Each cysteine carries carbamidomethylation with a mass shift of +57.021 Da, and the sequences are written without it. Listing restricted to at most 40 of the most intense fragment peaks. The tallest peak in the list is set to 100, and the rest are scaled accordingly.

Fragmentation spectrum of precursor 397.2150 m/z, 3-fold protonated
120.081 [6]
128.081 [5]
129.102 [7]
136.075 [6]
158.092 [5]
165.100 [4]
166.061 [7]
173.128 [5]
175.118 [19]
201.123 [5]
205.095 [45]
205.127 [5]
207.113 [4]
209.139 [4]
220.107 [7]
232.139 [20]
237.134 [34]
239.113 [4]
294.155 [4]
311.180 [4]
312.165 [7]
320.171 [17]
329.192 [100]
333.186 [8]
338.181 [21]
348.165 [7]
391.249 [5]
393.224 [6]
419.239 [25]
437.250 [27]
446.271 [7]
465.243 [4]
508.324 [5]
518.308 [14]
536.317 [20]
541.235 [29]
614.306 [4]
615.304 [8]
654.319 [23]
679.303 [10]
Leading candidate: VHTVVLN(-nh3)DPGR - 75%
Peaks accounted for:
158.09 y1-NH3
165.10 y3++
173.13 internal TV-CO
175.12 y1
201.12 internal TV
209.14 a2
232.14 y2
237.13 b2
239.11 internal HT
311.18 y3-H2O
312.17 y3-NH3
320.17 b3-H2O
329.19 y3
338.18 b3
419.24 b4-H2O
437.25 b4
508.32 a5
518.31 b5-H2O
536.32 b5
541.24 y5
654.32 y6

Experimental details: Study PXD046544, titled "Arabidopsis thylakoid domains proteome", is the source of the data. Sampled organism(s): Arabidopsis thaliana. Experimental condition: strain: Col-0; genotype: wild type; material: thylakoid stroma lamellae fraction. Proteolysis: trypsin. Instrument and fragmentation method: Q Exactive, HCD.